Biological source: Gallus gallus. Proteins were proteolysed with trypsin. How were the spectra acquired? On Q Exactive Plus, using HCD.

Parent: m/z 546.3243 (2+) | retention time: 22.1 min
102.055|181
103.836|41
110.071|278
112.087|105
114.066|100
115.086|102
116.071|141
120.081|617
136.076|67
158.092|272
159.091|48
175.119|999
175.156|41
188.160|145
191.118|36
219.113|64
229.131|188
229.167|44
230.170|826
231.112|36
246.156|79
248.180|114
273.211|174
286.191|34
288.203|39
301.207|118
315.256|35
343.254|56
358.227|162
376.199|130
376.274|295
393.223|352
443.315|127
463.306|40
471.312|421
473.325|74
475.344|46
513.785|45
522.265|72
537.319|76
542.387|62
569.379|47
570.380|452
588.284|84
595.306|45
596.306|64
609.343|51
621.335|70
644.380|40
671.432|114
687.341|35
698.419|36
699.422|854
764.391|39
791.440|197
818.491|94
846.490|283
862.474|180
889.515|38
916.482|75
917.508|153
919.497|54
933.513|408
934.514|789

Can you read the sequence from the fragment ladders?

The precursor appears at m/z 546.3243 with charge 2+; its neutral mass is 1090.634 Da.

y ladder, starting at 19.018 for water plus a proton, read from the C-terminus:
y1 175.119: +156.101 = R
y2 246.156: +71.037 = A
y3 393.223: +147.067 = F
y4 522.265: +129.042 = E
y5 621.335: +99.070 = V
y7 791.440: +170.105 = a gap that could be A + V, or G + L/I
How far from the last y ion to MH+? 300.20 = A with the terminal +229.16

b ladder from the N-terminus, baseline proton = 1.007:
b1 301.207: +300.200 = A with the terminal +229.16
b2 358.227: +57.020 = G
b3 471.312: +113.085 = L/I
b4 570.380: +99.068 = V
b5 699.422: +129.042 = E
b6 846.490: +147.068 = F
The last b ion falls 227.14 short of MH+ minus water, which corresponds to a gap that could be A + R, or L/I + N, or Q + V

Match = [TMT6plex]-AGLVEFAR, mass (calc.) = 1090.634 Da. The mass differences alone cannot distinguish L from I.

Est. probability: 0.99
Annotation: 175.119: y1, 246.156: y2, 393.223: y3, 522.265: y4, 621.335: y5, 791.440: y7, 301.207: b1, 358.227: b2, 471.312: b3, 570.380: b4, 699.422: b5, 846.490: b6, 158.092: y1-NH3, 229.131: y2-NH3, 376.199: y3-NH3, 273.211: a1, 443.315: a3, 542.387: a4, 671.432: a5, 818.491: a6, 537.319: precursor-H2O²⁺, 191.118: internal FA-CO, 219.113: internal FA, 102.055: imm. E, 112.087: imm. R-NH3, 120.081: imm. F, 230.170: intact tag